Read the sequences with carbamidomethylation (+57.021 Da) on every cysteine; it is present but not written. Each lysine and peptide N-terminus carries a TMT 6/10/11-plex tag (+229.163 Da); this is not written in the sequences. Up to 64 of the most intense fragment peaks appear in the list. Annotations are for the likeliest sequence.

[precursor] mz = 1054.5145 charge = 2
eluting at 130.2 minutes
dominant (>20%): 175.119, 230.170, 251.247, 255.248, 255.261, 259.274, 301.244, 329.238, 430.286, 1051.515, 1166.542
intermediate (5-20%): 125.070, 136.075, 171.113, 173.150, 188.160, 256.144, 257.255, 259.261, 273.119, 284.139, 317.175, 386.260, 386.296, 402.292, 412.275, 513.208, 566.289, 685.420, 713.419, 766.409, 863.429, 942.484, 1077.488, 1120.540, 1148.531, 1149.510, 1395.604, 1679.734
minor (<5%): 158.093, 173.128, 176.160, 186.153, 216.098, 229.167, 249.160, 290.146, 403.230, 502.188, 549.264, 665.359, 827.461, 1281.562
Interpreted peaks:
imm Y 136.075
y1-NH3 158.093
y1 175.119
int NT 216.098
cleaved tag 230.170
int PW-CO 256.144
y2-NH3 273.119
int PW 284.139
y2 290.146
a1 301.244
b1 329.238
a2 402.292
y3 403.230
b2-H2O 412.275
b2 430.286
int PWND 513.208
y4-NH3 549.264
y4 566.289
y5 665.359
a4 685.420
b4 713.419
y6 766.409
b5 827.461
y7-NH3 863.429
b6 942.484
y10 1051.515
y11-H2O 1148.531
y11-NH3 1149.510
y11 1166.542
y12 1281.562
y13 1395.604
First choice: VTPWNDDGGGNTVYLDR (confidence 99%)
Elemental formula: C89[13C]4H139N24[15N]O31 | Theoretical neutral mass: 2107.0173 Da | Share of listed intensity explained: 66% | Bonds covered: 12 of 16 | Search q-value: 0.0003 | From protein: Uncharacterized protein (MGAL_10B069471, A0A8B6C1E0) | Organism: Mytilus galloprovincialis | Observed mass: 2107.014 Da

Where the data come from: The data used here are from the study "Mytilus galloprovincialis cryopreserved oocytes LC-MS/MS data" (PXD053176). Taxon: Mytilus galloprovincialis. Recorded for this sample: material: oocytes; multiplexed conditions: seawater control, DMSO 1.5 M, ethylene glycol 1.5 M, each cryoprotectant with flash freezing or monitored slow freezing; fraction: 3. enzyme=trypsin. The mass spectrometer used for acquisition was LTQ Orbitrap Elite.